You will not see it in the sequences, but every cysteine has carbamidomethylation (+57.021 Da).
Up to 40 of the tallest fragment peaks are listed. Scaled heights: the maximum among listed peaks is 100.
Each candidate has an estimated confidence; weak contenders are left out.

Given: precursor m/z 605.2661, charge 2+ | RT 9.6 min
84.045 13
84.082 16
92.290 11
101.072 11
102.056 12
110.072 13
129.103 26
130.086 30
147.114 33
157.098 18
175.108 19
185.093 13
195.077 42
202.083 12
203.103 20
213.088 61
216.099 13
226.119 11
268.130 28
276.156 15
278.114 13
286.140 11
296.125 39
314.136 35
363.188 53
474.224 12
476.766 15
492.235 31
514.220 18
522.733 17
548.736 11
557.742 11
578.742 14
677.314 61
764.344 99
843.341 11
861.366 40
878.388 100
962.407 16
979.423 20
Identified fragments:
mz,ion
84.045,E-18 immonium
84.082,K-17 immonium
101.072,Q immonium
102.056,a1
129.103,y1-18
130.086,y1-17
147.114,y1
202.083,internal NS
203.103,a2
213.088,b2-18
216.099,internal TN
276.156,y2
314.136,b3-18
363.188,y3
474.224,y4-18
492.235,y4
677.314,y6
764.344,y7
861.366,y8-17
878.388,y8
962.407,y9-17
Peptide call: [Acetyl]-STTNSGQESEK, probability 99%
Modifications: acetylation on the N-terminus | Chemical formula: C46H76N14O24 | Monoisotopic mass: 1208.5157 Da | Explained intensity: 68% | Bond coverage: 7 of 10 | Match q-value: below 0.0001 | Protein's organism: Gibberella zeae | Neutral mass: 1208.518 Da | Residues the ladder does not order: S1-T3, G6-Q7

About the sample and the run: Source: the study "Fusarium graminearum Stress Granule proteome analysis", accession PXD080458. This sample is of Fusarium graminearum origin. The sample: extract: stress granule-enriched fraction. Proteolysis: trypsin. Which instrument? Q Exactive.